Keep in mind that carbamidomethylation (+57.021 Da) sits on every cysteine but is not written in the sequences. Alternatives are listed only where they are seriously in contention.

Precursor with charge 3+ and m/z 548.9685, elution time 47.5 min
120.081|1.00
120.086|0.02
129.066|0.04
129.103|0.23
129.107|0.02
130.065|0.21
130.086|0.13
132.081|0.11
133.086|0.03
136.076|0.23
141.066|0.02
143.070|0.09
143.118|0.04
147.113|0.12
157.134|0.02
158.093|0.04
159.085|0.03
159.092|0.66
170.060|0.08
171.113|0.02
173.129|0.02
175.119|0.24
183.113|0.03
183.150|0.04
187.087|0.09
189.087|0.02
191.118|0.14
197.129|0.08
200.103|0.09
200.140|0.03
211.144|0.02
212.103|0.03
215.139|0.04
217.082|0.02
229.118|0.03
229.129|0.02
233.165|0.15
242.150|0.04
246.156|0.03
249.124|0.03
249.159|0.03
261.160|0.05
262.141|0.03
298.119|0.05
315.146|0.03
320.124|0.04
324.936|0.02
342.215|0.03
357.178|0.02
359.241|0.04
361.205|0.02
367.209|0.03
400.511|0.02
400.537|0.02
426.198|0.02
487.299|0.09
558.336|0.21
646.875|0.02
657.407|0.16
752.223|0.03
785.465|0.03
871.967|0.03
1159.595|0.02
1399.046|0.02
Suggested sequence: IFGDLGAWQVAQLAR, probability 99%
Calculated mass: 1643.8784 Da; Matched intensity: 57%; Bonds covered: 8 of 14; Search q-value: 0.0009; Source protein: Acetyl-coenzyme A carboxylase carboxyl transferase subunit alpha (accA, A0ABR9Z1X1); Position in protein: 54-68
Ion assignments:
- 120.081: imm(F)
- 159.092: imm(W)
- 175.119: y1
- 558.336: y5
- 657.407: y6
- 233.165: a2
- 200.103: internal-AQ
- 487.299: y4
- 261.160: b2
- 129.066: internal-GA
- 359.241: y3
- 242.150: internal-QL
- 143.118: internal-LG-CO
- 158.093: y1-NH3
- 320.124: internal-FGD
- 785.465: y7
- 342.215: y3-NH3
- 246.156: y2
- 229.118: internal-DL
- 315.146: internal-WQ
- 171.113: internal-LG
- 229.129: y2-NH3
- 357.178: internal-DLGA

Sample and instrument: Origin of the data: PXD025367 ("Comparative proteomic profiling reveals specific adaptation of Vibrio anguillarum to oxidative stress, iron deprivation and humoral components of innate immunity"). Organism of origin: Vibrio anguillarum. Proteins were digested with trypsin. Fragmentation by HCD; spectra measured on Q Exactive.